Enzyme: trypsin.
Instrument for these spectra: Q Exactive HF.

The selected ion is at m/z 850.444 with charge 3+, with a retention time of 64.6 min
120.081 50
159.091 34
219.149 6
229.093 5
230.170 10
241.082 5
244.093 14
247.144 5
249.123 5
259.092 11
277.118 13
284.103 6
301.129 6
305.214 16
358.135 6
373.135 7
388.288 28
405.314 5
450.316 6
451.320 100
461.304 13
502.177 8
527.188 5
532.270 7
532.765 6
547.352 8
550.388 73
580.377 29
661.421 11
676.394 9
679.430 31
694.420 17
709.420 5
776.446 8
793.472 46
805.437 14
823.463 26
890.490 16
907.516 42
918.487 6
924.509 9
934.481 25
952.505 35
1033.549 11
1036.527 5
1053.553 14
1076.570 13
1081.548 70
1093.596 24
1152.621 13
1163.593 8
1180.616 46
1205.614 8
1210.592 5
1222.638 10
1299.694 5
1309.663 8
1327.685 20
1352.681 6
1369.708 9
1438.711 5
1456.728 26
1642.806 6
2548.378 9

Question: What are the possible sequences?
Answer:
- FK[+304.2071]NEEEVFEWNNEVK[+304.2071] (confidence 0.99)

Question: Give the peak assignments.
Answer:
ion	m/z
y1	451.320
y2	550.388
y3	679.430
y4	793.472
y5	907.516
y6	1093.596
y7	1222.638
y8	1369.708
b2	580.377
b3	694.420
b4	823.463
b5	952.505
b6	1081.548
b7	1180.616
b8	1327.685
b9	1456.728
b10	1642.806
y3-H2O	661.421
y4-NH3	776.446
y5-NH3	890.490
y6-NH3	1076.570
y7-NH3	1205.614
y8-NH3	1352.681
b6-H2O²⁺	532.270
b6-NH3²⁺	532.765
b7-NH3	1163.593
b8-H2O	1309.663
b9-H2O	1438.711
a5	924.509
a6	1053.553
a7	1152.621
a8	1299.694
internal VF-CO	219.149
internal NN	229.093
internal EE-H2O	241.082
internal NE	244.093
internal VF	247.144
internal FE-CO	249.123
internal EE	259.092
internal FE	277.118
internal WN	301.129
internal NNE	358.135
internal NEE	373.135
internal NEEE	502.177
internal K[+304.2071]N	547.352
internal K[+304.2071]NE	676.394
internal K[+304.2071]NEE	805.437
immonium F	120.081
immonium W	159.091
intact tag	305.214

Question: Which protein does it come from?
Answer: Alpha-aminoadipic semialdehyde dehydrogenase (Aldh7a1, Q64057), residues 438 to 452.

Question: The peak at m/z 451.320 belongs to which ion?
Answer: m/z 451.320: y1, the last residue (K), charge 1+.

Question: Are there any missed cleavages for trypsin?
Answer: 1, after K2.